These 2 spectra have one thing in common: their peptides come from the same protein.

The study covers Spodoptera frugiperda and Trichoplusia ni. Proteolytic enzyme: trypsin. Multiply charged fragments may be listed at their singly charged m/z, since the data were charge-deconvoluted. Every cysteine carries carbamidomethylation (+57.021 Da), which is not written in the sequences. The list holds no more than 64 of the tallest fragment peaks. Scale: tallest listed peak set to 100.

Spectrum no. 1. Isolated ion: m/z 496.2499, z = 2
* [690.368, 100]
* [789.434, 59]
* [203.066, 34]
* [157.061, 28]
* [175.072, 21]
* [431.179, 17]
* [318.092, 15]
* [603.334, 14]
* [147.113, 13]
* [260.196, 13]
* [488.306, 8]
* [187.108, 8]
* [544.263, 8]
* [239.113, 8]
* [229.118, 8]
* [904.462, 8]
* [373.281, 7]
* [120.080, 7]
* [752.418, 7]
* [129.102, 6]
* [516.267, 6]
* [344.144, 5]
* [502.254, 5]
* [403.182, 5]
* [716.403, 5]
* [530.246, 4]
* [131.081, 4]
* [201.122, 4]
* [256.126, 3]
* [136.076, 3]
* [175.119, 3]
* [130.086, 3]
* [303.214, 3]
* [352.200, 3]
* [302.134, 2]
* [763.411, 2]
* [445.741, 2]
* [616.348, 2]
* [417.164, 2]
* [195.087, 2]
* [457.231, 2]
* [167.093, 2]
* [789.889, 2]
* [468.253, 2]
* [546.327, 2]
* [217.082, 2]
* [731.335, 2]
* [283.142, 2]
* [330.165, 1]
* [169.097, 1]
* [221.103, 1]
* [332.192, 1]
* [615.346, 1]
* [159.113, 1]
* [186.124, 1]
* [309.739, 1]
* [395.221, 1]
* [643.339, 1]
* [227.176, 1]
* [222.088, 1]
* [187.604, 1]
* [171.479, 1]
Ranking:
#1 SDVSDDLLK - 99%
Peak annotations: 129.102: y1-H2O, 130.086: y1-NH3, 147.113: y1, 159.113: internal-VS-CO, 169.097: internal-VS-H2O, 175.072: a2, 187.108: internal-VS, 201.122: internal-DL-CO, 203.066: b2, 227.176: internal-LL, 229.118: internal-DL, 260.196: y2, 302.134: b3, 318.092: internal-SDD, 344.144: internal-DDL, 373.281: y3, 395.221: y7^2, 417.164: internal-DVSD, 431.179: internal-SDDL, 457.231: internal-DDLL, 488.306: y4, 603.334: y5, 690.368: y6, 789.434: y7, 904.462: y8

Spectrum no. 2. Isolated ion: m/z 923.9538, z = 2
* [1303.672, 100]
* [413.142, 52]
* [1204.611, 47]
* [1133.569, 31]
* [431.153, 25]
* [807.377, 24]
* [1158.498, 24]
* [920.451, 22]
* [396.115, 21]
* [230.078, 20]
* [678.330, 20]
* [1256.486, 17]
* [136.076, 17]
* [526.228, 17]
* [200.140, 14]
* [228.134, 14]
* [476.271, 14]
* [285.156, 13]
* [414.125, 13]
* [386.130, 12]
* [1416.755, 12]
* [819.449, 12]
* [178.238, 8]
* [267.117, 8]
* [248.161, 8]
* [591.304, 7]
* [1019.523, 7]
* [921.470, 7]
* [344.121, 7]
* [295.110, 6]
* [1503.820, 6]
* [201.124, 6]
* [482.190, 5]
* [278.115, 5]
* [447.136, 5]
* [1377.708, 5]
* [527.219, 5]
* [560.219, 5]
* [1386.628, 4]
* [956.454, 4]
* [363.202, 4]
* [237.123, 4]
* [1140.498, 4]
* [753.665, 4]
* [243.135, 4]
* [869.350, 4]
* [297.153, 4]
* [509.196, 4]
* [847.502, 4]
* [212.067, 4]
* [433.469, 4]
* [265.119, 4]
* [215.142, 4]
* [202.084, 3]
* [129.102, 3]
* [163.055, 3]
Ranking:
#1 DNNSIVANVIESDDITK - 99%
Peak annotations: 129.102: y1-H2O, 201.124: internal-SI, 202.084: a2, 212.067: b2-H2O, 230.078: b2, 243.135: internal-IE, 248.161: y2, 285.156: internal-VAN, 344.121: b3, 413.142: b4-H2O, 414.125: b4-NH3, 431.153: b4, 447.136: internal-ESDD, 476.271: y4, 526.228: b5-H2O, 591.304: y5, 678.330: y6, 807.377: y7, 920.451: y8, 1019.523: y9, 1133.569: y10, 1204.611: y11, 1303.672: y12, 1416.755: y13

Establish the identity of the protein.
Uncharacterized protein LOC113495895 (LOC113495895, A0A7E5VRC4, Trichoplusia ni).